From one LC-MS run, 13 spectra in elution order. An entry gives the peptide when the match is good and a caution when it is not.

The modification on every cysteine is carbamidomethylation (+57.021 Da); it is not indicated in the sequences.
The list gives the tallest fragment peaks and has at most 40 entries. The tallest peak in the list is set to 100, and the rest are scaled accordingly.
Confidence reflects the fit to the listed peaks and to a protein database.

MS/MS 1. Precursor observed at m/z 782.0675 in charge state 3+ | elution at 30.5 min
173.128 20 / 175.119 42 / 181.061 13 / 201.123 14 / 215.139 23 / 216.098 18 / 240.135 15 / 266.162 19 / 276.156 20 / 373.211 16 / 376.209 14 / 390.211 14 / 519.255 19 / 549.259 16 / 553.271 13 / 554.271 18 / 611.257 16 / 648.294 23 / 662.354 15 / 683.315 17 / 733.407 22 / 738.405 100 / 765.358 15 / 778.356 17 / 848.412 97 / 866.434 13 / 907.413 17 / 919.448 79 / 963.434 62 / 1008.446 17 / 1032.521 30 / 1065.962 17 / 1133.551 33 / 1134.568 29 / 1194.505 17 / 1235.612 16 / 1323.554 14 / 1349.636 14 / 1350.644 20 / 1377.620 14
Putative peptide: HKQELTEKDTTIASLEETNR picked at isotope +1
Estimated confidence: 99%
Could also be: -
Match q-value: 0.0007
Source protein: Rho-associated protein kinase 2 (Rock2, P70336)
Organism: Mus musculus
Measured neutral mass: 2343.181 Da (M+1 peak)
What each peak is: y1 = 175.119, b2 = 266.162, int TIAS = 373.211, b3-H2O = 376.209, y3 = 390.211, y4 = 519.255, y5 = 648.294, y7 = 848.412, b7 = 866.434, y8 = 919.448, y9 = 1032.521, y12 = 1349.636, y12 isotope = 1350.644

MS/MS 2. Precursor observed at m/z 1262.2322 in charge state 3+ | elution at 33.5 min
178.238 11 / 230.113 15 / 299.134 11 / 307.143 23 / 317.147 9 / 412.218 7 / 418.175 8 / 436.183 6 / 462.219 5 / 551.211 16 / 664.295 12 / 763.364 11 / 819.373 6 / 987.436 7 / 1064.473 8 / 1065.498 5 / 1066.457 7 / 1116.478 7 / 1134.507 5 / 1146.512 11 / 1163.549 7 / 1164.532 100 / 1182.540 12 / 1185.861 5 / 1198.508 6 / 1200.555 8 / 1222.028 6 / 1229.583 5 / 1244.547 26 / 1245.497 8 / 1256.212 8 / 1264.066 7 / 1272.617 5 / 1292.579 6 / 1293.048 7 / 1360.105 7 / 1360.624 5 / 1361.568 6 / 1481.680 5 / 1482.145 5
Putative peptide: TQSIYDDKNHRESNSNQCVYAAHN[Deamidated]SVVIDECK picked at isotope +2
Estimated confidence: 25%
Could also be: TQSIYDDKN[Deamidated]HRESNSNQCVYAAHNSVVIDECK picked at isotope +2, probability 20%; TQSIYDDKNHRESNSN[Deamidated]QCVYAAHNSVVIDECK picked at isotope +2, probability 15%; TQSIYDDKNHRESNSNQCVYAAHNSVVIDECK picked at isotope +3, probability 10%; something else, probability 30%
A deamidated peptide is hard to tell from a heavier isotope of the unmodified one.
Measured neutral mass: 3783.675 Da (M+2 peak)
What each peak is (top candidate): b2 = 230.113, b3-H2O = 299.134, y2 = 307.143, b3 = 317.147, b4-H2O = 412.218, y3-H2O = 418.175, y3 = 436.183, y4 = 551.211, y5 = 664.295, y6 = 763.364, y9 = 1064.473, b9 = 1065.498, b23^2 = 1360.105

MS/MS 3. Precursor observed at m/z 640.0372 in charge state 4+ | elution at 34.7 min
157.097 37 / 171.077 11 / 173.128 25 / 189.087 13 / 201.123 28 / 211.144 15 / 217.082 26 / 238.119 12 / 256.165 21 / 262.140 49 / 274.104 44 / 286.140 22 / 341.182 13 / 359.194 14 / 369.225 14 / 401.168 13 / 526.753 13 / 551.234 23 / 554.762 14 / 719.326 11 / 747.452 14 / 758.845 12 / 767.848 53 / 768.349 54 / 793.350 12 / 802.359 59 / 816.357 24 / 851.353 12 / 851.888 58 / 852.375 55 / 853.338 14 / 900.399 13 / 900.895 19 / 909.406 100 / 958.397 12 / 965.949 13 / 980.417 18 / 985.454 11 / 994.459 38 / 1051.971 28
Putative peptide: GVVTN[Deamidated]GLDVS[Phospho]PAEEKKGEDSSDDK
Estimated confidence: 85%
Could also be: something else, probability 15%
Source protein: Neurofilament medium polypeptide (Nefm, P08553)
Organism: Mus musculus
Measured neutral mass: 2556.120 Da
What each peak is: b2 = 157.097, int VT-CO = 173.128, y3^2 = 189.087, int VT = 201.123, int TN[Deamidated] = 217.082, b3 = 256.165, y2 = 262.140, int TN[Deamidated]G = 274.104, int N[Deamidated]GL = 286.140, int N[Deamidated]GLD = 401.168, y5 = 551.234, y10^2 = 554.762, y13^2 = 719.326, y14-H2O^2 = 758.845, y14^2 = 767.848, y14^2 isotope = 768.349, y15-H3PO4^2 = 802.359, y15^2 = 851.353, y16-H3PO4^2 = 851.888, y16^2 = 900.895, y17-H3PO4^2 = 909.406, y17^2 = 958.397, y18-H3PO4^2 = 965.949, y9 = 980.417, y19-H3PO4^2 = 994.459, y20-H3PO4^2 = 1051.971

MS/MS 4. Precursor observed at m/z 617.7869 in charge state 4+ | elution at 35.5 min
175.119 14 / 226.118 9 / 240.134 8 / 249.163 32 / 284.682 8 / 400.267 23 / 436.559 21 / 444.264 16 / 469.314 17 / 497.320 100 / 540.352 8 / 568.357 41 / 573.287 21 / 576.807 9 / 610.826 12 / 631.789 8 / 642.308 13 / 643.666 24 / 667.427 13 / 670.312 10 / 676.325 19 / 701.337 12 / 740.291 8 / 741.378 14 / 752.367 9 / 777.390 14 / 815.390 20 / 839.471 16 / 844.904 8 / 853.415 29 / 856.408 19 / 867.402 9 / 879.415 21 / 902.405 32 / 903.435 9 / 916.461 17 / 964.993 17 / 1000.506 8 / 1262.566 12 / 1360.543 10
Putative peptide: GSGREEEKGVVTN[Deamidated]GLDVS[Phospho]PAEEK
Estimated confidence: 60%
Could also be: something else, probability 40%
Measured neutral mass: 2467.118 Da
What each peak is: y5 = 573.287, y6-H3PO4 = 642.308, b14^2 = 701.337, y6 = 740.291, y7-H3PO4 = 741.378, b16^2 = 815.390, y16-H2O^2 = 853.415, y8-H3PO4 = 856.408

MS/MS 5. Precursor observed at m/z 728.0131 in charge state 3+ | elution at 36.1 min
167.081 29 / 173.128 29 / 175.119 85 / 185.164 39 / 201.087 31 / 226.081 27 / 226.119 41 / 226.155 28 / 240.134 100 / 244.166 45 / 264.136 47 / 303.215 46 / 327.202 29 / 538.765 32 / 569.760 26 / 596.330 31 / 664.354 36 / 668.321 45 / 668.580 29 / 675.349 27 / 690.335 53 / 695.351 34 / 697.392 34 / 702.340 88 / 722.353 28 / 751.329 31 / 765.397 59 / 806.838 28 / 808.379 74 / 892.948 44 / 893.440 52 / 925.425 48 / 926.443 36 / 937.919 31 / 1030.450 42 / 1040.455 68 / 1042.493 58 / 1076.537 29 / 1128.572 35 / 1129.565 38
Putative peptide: KDVILQDDDVDCTMTEKR picked at isotope +1
Estimated confidence: 90%
Could also be: -
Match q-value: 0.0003
Source protein: Protein kinase C epsilon type (Prkce, P16054)
Organism: Mus musculus
Measured neutral mass: 2181.017 Da (M+1 peak)
What each peak is: y1 = 175.119, b2-H2O = 226.119, y2 = 303.215, y5 = 664.354, y6 = 765.397, y13^2 = 806.838, y7 = 925.425, y8 = 1040.455, b9 = 1042.493

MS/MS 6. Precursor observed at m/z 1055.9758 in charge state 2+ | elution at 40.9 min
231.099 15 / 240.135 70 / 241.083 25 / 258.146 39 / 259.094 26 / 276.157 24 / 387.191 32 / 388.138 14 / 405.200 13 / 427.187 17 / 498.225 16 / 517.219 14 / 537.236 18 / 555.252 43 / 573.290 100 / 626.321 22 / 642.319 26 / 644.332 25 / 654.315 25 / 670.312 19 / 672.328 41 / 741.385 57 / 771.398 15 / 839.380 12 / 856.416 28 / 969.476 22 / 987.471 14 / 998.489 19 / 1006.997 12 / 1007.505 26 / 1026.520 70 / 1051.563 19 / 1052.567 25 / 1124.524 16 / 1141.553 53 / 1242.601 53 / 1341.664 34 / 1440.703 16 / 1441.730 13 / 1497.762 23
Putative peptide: EEEKGVVTN[Deamidated]GLDVS[Phospho]PAEEK
Estimated confidence: 90%
Could also be: -
Source protein: Neurofilament medium polypeptide (Nefm, P08553)
Organism: Mus musculus
Measured neutral mass: 2109.937 Da
What each peak is: a2 = 231.099, b2-H2O = 241.083, y2-H2O = 258.146, b2 = 259.094, y2 = 276.157, y3-H2O = 387.191, b3 = 388.138, y3 = 405.200, int PAEE = 427.187, b4-H2O = 498.225, b5-H2O = 555.252, y5 = 573.290, y6-H3PO4 = 642.319, a6 = 644.332, b6-H2O = 654.315, b6 = 672.328, y7-H3PO4 = 741.385, b7 = 771.398, y8-H3PO4 = 856.416, b9 = 987.471, parent-H3PO4^2 = 1006.997, parent-H3PO4^2 isotope = 1007.505, y10-H3PO4 = 1026.520, y11-H3PO4 = 1141.553, y12-H3PO4 = 1242.601, y13-H3PO4 = 1341.664, b14-H3PO4 = 1440.703, y15-H3PO4 = 1497.762

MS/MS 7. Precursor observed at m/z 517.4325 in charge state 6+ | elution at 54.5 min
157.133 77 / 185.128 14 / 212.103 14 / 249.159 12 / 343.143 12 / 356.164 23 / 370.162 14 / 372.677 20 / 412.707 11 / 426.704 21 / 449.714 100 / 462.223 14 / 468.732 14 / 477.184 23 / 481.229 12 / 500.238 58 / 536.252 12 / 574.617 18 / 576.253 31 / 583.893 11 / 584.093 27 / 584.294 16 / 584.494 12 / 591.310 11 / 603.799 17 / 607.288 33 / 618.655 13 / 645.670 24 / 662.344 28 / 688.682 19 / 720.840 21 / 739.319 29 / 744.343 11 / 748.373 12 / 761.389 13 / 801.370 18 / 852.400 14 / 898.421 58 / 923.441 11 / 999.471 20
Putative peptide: ALSDHHVYLEGT[Dehydrated]LLKPNMVTPGHACTQK
Estimated confidence: 25%
Could also be: ALSDHHVYLE[Dehydrated]GTLLKPNMVTPGHACTQK, probability 10%; something else, probability 65%
The peaks do not settle the modification site.
Measured neutral mass: 3098.551 Da
What each peak is (top candidate): a2 = 157.133, b2 = 185.128, int PN = 212.103, int PNM = 343.143, y6^2 = 372.677, y8^2 = 449.714, b8^2 = 462.223, int SDHH = 477.184, y9^2 = 500.238, y4 = 536.252, y5 = 607.288, y18^3 = 645.670, y19^3 = 688.682, y13^2 = 720.840, y6 = 744.343, y7 = 801.370, y8 = 898.421, b8 = 923.441, y9 = 999.471

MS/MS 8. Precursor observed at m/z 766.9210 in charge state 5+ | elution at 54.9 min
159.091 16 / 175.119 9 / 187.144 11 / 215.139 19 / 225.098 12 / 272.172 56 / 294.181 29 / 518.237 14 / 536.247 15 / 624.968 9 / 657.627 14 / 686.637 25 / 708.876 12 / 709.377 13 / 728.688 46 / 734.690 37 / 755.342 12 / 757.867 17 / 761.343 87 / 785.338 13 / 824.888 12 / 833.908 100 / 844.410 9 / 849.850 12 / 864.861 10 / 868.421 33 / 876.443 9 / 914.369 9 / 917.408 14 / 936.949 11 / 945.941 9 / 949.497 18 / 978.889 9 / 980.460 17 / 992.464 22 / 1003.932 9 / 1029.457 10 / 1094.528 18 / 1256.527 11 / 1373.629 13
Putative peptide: HSSVQGREN[Deamidated]GEEEEEEEAEFGEEDLFHQQGDPR
Estimated confidence: 45%
Could also be: something else, probability 55%
Measured neutral mass: 3829.569 Da
What each peak is: y1 = 175.119, b2 = 225.098, y2 = 272.172, b10-H2O^2 = 518.237, y13-H2O^2 = 755.342, b15^2 = 849.850, b16^2 = 914.369, b17^2 = 978.889

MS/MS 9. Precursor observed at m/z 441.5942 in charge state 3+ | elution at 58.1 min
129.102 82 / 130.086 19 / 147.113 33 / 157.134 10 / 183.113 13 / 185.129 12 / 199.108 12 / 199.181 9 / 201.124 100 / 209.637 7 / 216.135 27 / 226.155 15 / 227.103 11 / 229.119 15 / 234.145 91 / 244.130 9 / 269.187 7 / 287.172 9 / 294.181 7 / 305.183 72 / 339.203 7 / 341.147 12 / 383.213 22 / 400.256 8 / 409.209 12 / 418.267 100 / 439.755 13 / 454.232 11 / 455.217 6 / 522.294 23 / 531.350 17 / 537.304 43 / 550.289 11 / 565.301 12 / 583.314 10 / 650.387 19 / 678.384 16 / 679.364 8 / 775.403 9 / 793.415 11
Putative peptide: DLKPE[Dehydrated]NLLLASK
Estimated confidence: 55%
Could also be: D[Dehydrated]LKPENLLLASK, probability 25%; something else, probability 20%
The peaks do not settle the modification site.
Measured neutral mass: 1321.761 Da
What each peak is (top candidate): y1-H2O = 129.102, y1-NH3 = 130.086, y1 = 147.113, int LA-CO = 157.134, int LA = 185.129, a2 = 201.124, y4^2 = 209.637, y2-H2O = 216.135, int KP = 226.155, b2 = 229.119, y2 = 234.145, y3-H2O = 287.172, y3 = 305.183, b3-H2O = 339.203, y4-H2O = 400.256, y4 = 418.267, y5 = 531.350, a5 = 537.304, b5 = 565.301, b7-NH3 = 775.403

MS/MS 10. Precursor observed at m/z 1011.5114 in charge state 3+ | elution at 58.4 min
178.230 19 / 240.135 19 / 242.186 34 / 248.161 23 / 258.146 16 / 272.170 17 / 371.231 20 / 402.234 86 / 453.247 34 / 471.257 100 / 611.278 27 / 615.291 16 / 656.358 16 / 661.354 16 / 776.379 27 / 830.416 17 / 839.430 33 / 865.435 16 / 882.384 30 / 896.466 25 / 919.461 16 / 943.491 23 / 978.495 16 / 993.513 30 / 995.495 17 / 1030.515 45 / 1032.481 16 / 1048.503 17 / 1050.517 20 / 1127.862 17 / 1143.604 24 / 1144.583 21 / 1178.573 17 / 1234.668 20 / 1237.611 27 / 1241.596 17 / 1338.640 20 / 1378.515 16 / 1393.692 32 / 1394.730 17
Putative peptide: LKEGLDISHLQGQEELLSSQEKS[Phospho]PGTK picked at isotope +1
Estimated confidence: 85%
Could also be: something else, probability 15%
Source protein: Solute carrier family 12 member 2 (Slc12a2, P55012)
Organism: Mus musculus
Measured neutral mass: 3031.512 Da (M+1 peak)
What each peak is: int KE-H2O = 240.135, b2 = 242.186, y2 = 248.161, int KE = 258.146, b3 = 371.231, y4 = 402.234, y5-H3PO4 = 471.257, b6 = 656.358, b15-H2O^2 = 830.416, b15^2 = 839.430, y9-H3PO4 = 943.491, parent-H3PO4^3 = 978.495, y10-H3PO4 = 1030.515, y11-H3PO4 = 1143.604, b11 = 1234.668, y11 = 1241.596

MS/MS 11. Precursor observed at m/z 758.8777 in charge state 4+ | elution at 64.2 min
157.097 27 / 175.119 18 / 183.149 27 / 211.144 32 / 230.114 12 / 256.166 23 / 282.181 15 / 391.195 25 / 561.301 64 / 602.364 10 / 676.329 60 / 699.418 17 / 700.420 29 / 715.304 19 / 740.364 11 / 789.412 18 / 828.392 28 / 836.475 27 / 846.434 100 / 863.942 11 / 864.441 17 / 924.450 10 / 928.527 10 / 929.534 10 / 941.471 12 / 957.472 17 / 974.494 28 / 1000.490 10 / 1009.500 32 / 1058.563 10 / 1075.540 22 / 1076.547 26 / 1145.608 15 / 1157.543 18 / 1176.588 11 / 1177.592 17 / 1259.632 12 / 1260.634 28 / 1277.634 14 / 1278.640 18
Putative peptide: DRVNDDLISEFPDKFGSCVPHTTRPK picked at isotope +2
Estimated confidence: 90%
Could also be: -
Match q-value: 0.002
Source protein: Disks large homolog 1 (Dlg1, Q811D0)
Organism: Mus musculus
Measured neutral mass: 3031.482 Da (M+2 peak)
What each peak is: y5 = 602.364, b6 = 715.304, b7 = 828.392, y7 = 836.475, y15^2 = 863.942, y15^2 isotope = 864.441, b8-NH3 = 924.450, b8 = 941.471, b10 = 1157.543

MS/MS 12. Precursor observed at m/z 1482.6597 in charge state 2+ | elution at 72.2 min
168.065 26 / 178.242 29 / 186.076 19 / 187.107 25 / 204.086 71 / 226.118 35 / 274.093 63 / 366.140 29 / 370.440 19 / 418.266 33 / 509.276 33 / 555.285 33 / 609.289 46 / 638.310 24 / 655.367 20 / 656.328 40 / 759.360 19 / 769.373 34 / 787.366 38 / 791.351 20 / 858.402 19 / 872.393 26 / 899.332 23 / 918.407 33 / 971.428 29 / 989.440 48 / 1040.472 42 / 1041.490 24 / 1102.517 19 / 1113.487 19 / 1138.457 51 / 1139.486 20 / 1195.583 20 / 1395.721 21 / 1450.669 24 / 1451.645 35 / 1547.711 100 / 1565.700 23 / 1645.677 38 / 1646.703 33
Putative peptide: TPQSLEMMAIESPPPSEPAAAECQS[Phospho]PK picked at isotope +1
Estimated confidence: 90%
Could also be: -
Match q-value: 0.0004
Source protein: Caskin-1 (Caskin1, Q6P9K8)
Organism: Mus musculus
Measured neutral mass: 2963.305 Da (M+1 peak)
What each peak is: int PQ = 226.118, b5-H2O = 509.276, b6-H2O = 638.310, b6 = 656.328, b7 = 787.366, y8-H3PO4 = 872.393, y7 = 899.332, b8 = 918.407, b9-H2O = 971.428, b9 = 989.440, y10-H3PO4 = 1040.472, b10 = 1102.517, y10 = 1138.457, y14-H3PO4 = 1450.669, y15-H3PO4 = 1547.711, y15 = 1645.677

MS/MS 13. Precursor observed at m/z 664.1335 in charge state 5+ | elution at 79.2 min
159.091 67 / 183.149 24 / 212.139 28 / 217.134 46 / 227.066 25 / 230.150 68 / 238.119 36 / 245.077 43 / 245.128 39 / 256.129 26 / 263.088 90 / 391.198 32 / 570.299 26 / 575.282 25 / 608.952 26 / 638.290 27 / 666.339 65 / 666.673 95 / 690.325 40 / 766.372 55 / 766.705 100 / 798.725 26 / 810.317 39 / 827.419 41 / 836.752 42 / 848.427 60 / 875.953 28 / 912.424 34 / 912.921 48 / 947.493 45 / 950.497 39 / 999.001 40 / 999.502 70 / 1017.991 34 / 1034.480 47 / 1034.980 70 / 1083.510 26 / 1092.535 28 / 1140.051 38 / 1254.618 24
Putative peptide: VDHQTGPIVWGEPGTNGQHAFYQLIHQGTK picked at isotope +1
Estimated confidence: 25%
Could also be: VDHQTGPIVWGEPGTN[Deamidated]GQHAFYQLIHQGTK, probability 25%; something else, probability 50%
A deamidated peptide is hard to tell from a heavier isotope of the unmodified one.
Measured neutral mass: 3315.631 Da (M+1 peak)
What each peak is (top candidate): imm. W = 159.091, y2-H2O = 230.150, int TGP-H2O = 238.119, int TGP = 256.129, y5 = 570.299, b6 = 638.290, y18^3 = 666.339, y18^3 isotope = 666.673, b8 = 848.427, b9 = 947.493, y18^2 = 999.001, y18^2 isotope = 999.502

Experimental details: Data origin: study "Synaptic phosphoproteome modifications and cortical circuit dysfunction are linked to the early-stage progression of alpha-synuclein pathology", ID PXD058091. This one is from Mus musculus. Recorded for this sample: strain: C57; material: sensorimotor cortex homogenate; treatment: alpha-synuclein preformed fibrils; time: 3 months post-injection; extract: phosphopeptide enrichment (PolyMAC). Peptides were produced with trypsin as the protease. The spectra come from Orbitrap Fusion Lumos, and fragmentation was by HCD.